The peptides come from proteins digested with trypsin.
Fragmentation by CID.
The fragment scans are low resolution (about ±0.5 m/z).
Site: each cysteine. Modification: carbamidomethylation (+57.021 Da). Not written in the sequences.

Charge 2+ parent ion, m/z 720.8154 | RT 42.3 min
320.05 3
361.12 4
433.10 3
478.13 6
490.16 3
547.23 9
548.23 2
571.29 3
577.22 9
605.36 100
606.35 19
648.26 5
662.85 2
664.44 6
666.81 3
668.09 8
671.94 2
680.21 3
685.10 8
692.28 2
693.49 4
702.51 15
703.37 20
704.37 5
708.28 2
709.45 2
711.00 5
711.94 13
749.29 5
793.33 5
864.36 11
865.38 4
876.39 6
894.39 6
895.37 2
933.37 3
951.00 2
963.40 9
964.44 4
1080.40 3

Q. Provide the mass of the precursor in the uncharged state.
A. Evaluating 2 × (m/z − 1.00728) gives 1439.616 Da.

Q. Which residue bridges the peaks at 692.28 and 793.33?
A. Between the peaks lies a gap of 101.05, matching threonine (T), for which the residue mass is 101.05.

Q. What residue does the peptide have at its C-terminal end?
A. Arginine (R).

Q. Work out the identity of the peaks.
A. y3 (361.12), y4 (490.16), y5 (547.23), y6 (648.26), y7 (749.29), y8 (864.36), y9 (963.40), b4 (478.13), b5 (577.22), b6 (692.28), b7 (793.33), b8 (894.39), b10 (1080.40), b8-H2O (876.39), b9-H2O (933.37), parent-H2O^2+ (711.94), y5 isotope (548.23), y8 isotope (865.38), b8 isotope (895.37), y9 isotope (964.44)

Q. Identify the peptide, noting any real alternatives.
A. (ac)-ASNYVDTTGEEGR
Reliability: 0.99